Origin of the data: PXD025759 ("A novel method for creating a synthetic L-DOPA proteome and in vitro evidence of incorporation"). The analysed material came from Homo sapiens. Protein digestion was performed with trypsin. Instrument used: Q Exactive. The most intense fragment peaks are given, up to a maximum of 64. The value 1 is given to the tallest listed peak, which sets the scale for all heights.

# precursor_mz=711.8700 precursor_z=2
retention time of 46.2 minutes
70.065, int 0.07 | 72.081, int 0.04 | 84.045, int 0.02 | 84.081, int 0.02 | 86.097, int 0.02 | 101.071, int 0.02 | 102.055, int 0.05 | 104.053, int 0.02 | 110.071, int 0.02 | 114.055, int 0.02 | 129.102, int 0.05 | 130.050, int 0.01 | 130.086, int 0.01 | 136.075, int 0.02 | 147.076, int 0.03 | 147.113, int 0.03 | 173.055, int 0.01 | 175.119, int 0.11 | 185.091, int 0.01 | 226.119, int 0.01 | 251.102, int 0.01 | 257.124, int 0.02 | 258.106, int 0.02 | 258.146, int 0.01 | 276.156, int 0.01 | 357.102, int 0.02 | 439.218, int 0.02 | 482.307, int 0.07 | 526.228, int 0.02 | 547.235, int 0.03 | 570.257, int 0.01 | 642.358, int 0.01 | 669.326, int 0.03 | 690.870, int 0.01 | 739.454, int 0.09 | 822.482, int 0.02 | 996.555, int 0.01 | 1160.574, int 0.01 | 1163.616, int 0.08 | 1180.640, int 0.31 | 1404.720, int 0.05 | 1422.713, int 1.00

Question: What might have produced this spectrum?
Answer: [Acetyl]-AEPSGAETRPPIR
Certainty: secure, 99%

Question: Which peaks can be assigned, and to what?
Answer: immonium P 70.065, immonium E-H2O 84.045, immonium L/I 86.097, immonium E 102.055, b1 114.055, y1 175.119, internal GAE 258.106, y4 482.307, y6 739.454, y9 996.555, y11-NH3 1163.616, y11 1180.640

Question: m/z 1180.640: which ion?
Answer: m/z 1180.640 is identified as y11, representing the last 11 residues (PSGAETRPPIR), charge 1+.

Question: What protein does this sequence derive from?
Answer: Ubiquilin-4 (UBQLN4, Q9NRR5), residues 2 to 14.

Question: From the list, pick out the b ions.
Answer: b1.